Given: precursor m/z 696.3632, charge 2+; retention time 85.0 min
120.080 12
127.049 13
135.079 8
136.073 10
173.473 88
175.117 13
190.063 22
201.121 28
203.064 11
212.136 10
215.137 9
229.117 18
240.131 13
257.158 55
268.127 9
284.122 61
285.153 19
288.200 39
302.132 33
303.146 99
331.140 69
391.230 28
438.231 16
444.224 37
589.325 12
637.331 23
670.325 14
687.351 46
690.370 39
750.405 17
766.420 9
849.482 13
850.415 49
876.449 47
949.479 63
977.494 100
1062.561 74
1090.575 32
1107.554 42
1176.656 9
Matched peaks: y1 at 175.12, b2 at 203.06, b3-H2O at 284.12, y2 at 288.20, b3 at 302.13, y5 at 589.33, precursor-H2O++ at 687.35, y6 at 690.37, y7 at 876.45, y8 at 977.49, y9 at 1090.58
First choice: DSVITWTVSDLR
Estimated confidence: firm, 99%
Mods: none
Molecular formula: C61H98N16O21
Calculated mass: 1390.7092 Da
Explained intensity: 33%
Cleavages seen: 8 of 11
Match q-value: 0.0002

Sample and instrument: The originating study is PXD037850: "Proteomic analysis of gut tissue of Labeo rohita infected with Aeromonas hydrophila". The sample originates from Labeo rohita. Recorded for this sample: material: intestine tissue; treatment: vehicle (PBS injection); time: 48 hours post infection. Digestion enzyme: trypsin. Mass spectrometer: Orbitrap Fusion. Fragmentation method: HCD.